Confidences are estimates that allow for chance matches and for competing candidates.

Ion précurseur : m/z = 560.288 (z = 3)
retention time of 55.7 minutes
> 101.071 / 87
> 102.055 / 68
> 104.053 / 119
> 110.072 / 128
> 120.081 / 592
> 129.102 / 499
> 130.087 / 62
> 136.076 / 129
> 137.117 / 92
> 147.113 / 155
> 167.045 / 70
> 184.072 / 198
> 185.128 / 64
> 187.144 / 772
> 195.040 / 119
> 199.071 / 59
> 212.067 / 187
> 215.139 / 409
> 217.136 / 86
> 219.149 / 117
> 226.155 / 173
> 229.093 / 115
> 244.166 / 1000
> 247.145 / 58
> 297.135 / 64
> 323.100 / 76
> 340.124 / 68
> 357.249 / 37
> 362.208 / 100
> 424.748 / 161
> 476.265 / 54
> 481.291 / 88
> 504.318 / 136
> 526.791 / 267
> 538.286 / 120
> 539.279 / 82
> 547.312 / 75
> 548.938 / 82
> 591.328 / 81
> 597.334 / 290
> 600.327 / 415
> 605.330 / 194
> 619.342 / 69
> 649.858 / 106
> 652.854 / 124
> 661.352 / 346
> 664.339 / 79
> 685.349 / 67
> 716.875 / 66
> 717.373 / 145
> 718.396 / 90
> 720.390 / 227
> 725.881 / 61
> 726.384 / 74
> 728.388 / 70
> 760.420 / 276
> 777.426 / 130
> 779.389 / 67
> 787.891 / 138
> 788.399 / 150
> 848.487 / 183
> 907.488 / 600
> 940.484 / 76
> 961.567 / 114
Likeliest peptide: NNQETMIKTDFLPK
Certainty: 0.99
PTMs: none
Formula: C73H119N19O24S
Calculated monoisotopic mass: 1677.8396 Da
Protein match: Telomere-associated protein RIF1 (RIF1, Q5UIP0)
Position in protein: 1251-1264
Taxon: Homo sapiens
Observed mass: 1677.842 Da
Matched peaks: 101.071: imm Q, 102.055: imm E, 104.053: imm M, 120.081: imm F, 129.102: y1-H2O, 130.087: y1-NH3, 147.113: y1, 212.067: b2-NH3, 226.155: y2-H2O, 229.093: b2, 244.166: y2, 340.124: b3-NH3, 357.249: y3, 424.748: y7++, 481.291: y8++, 504.318: y4, 597.334: y10++, 619.342: y5, 652.854: y11-H2O++, 716.875: y12-H2O++, 717.373: y12-NH3++, 720.390: y6, 725.881: y12++, 726.384: y12++ isotope, 848.487: y7, 961.567: y8

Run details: Taxon: Homo sapiens. The proteins underwent trypsin digestion. Fragmentation was done with HCD.